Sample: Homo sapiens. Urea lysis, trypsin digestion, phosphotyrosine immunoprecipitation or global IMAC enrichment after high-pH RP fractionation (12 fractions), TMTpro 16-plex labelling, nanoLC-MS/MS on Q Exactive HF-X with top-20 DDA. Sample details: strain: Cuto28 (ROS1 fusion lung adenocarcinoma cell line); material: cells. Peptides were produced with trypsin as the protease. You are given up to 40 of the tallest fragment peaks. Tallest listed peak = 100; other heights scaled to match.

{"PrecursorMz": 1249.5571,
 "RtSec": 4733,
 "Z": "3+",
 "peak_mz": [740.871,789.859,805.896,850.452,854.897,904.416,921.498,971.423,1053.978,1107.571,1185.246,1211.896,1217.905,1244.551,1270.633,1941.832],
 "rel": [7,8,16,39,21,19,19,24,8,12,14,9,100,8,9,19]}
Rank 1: (tmtpro)-LRS(ph)YEDMIGEEVPSDQY(ph)YWAPLAQHER (prob. 0.15); (tmtpro)-LRSY(ph)EDMIGEEVPS(ph)DQYYWAPLAQHER (prob. 0.15); (tmtpro)-LRSY(ph)EDMIGEEVPSDQY(ph)YWAPLAQHER (prob. 0.15); (tmtpro)-LRS(ph)YEDMIGEEVPS(ph)DQYYWAPLAQHER (prob. 0.10)
Same sequence; the site is what is uncertain.
Annotated peaks, taking the likeliest candidate: 850.45 is y7; 921.50 is y8; 1107.57 is y9; 1270.63 is y10; 789.86 is b10(2+); 740.87 is b10-H3PO4(2+)